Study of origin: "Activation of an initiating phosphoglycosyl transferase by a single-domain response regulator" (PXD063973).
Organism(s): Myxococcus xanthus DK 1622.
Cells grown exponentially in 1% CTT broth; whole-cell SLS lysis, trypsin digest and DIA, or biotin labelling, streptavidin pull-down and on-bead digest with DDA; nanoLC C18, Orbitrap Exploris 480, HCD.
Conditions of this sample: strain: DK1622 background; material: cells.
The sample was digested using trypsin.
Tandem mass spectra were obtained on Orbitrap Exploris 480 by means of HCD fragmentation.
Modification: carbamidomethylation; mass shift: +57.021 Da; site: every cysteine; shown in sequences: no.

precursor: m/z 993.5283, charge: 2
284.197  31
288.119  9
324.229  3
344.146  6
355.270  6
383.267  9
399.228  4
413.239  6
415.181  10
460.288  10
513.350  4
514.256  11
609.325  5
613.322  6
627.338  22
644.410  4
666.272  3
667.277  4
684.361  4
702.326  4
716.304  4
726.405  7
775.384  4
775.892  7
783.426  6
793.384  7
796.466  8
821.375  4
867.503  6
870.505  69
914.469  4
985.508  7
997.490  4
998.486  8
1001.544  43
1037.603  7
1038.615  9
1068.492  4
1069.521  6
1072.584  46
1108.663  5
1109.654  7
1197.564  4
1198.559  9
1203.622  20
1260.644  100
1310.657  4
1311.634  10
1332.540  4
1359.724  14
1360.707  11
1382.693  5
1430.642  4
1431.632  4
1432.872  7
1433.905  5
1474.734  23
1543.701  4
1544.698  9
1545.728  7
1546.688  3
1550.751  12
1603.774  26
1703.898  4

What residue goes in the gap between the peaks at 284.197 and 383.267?
A difference of 99.070 is observed; it matches valine (V), residue mass 99.068.

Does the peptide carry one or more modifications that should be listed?
No, none.

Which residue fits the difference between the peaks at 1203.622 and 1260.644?
The step is 57.022; glycine (G) has residue mass 57.021 and matches it.

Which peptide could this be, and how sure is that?
VIAVEDVGMAMPEAISVVR (confidence 99%)

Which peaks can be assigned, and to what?
284.197: b3
344.146: VED internal
355.270: a4
383.267: b4
413.239: IAVE internal
415.181: AVED internal
460.288: y4
609.325: b6-H2O
627.338: b6
644.410: y6
726.405: b7
783.426: b8
793.384: y15-H2O^2+
870.505: y8
914.469: b9
985.508: b10
1001.544: y9
1072.584: y10
1203.622: y11
1260.644: y12
1359.724: y13
1474.734: y14
1603.774: y15

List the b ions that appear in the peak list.
b3, b4, b6, b7, b8, b9 and b10.

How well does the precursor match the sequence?
The theoretical value, m/z 993.5236, yields a relative error of +4.8 ppm.

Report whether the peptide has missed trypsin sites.
No missed cleavages.

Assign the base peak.
The m/z 1260.644 peak is y12, meaning the last 12 residues (GMAMPEAISVVR), charge 1+.